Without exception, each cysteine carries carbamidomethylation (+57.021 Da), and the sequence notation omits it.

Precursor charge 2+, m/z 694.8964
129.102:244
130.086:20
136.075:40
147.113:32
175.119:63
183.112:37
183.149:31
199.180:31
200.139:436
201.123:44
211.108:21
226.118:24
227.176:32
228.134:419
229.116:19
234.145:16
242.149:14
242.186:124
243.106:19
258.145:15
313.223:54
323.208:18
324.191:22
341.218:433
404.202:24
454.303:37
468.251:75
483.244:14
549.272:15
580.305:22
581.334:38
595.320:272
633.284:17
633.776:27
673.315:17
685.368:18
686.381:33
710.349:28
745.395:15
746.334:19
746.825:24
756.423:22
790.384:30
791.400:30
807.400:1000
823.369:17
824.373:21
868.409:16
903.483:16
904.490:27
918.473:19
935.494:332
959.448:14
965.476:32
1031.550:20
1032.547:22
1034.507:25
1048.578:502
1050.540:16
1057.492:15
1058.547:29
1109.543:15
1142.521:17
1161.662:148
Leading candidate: NLILKPDGSLYR (almost certain, 99%)
Modified residues: none
Formula: C63H105N17O18
Calculated mass: 1387.7823 Da
Mass error: -3.0 ppm
Matched intensity: 82%
Bonds covered: 7 of 11
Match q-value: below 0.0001
Measured neutral mass: 1387.778 Da
Residues the ladder does not order: N1-L2, G8-Y11
Peaks accounted for: y1 175.119, y5 595.320, y6 710.349, y7 807.400, y7²⁺ 404.202, y8 935.494, y8²⁺ 468.251, y9 1048.578, y10 1161.662, y10²⁺ 581.334, b2 228.134, b3 341.218, b4 454.303, y8-NH3 918.473, y9-NH3 1031.550, b2-NH3 211.108, b3-H2O 323.208, b3-NH3 324.191, a2 200.139, a3 313.223, prec-NH3²⁺ 686.381, int(SL-H2O) 183.112, int(LI-CO) 199.180, int(SL) 201.123, int(LI) 227.176, int(LK) 242.186, int(GSL) 258.145, int(PDGSLY) 633.284, Y immonium 136.075, y9-NH3 M+1 1032.547

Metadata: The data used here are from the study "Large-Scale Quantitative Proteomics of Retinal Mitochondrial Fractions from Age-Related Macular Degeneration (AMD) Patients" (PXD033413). Sample species: Homo sapiens. Sample conditions: material: retinal pigment epithelium, organelle-enriched fraction; clinical group: early AMD (Minnesota Grading System stage 2). enzyme=trypsin. Tandem mass spectra were obtained on Orbitrap Fusion Lumos.